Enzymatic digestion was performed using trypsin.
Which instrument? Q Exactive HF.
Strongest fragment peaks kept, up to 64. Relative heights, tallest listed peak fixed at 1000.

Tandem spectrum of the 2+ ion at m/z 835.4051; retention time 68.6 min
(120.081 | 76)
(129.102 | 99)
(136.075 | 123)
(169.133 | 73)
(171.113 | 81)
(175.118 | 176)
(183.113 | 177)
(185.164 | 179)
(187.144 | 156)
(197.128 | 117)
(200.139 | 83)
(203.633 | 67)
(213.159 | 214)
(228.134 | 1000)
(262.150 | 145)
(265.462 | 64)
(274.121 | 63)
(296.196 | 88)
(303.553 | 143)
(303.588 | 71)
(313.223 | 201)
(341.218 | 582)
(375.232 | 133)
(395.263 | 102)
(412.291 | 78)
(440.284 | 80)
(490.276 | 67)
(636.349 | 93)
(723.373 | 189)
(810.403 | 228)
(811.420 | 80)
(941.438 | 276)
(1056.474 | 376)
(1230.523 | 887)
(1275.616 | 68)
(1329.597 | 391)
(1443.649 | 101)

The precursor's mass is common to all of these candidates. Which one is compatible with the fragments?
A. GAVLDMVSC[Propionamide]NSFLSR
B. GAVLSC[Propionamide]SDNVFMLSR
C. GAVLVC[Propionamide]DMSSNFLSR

Choice C, GAVLVC[Propionamide]DMSSNFLSR. b and y ions with a match: 7 for A, 6 for B and 13 for C.

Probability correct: 0.99
Ion assignments:
imm F 120.08
AV internal 171.11
y(1) 175.12
VL-CO internal 185.16
a(3) 200.14
VL internal 213.16
b(3) 228.13
y(2) 262.15
VC[Propionamide] internal 274.12
a(4) 313.22
b(4) 341.22
y(3) 375.23
a(5) 412.29
b(5) 440.28
y(5) 636.35
y(6) 723.37
y(7) 810.40
y(8) 941.44
y(9) 1056.47
y(10) 1230.52
y(11) 1329.60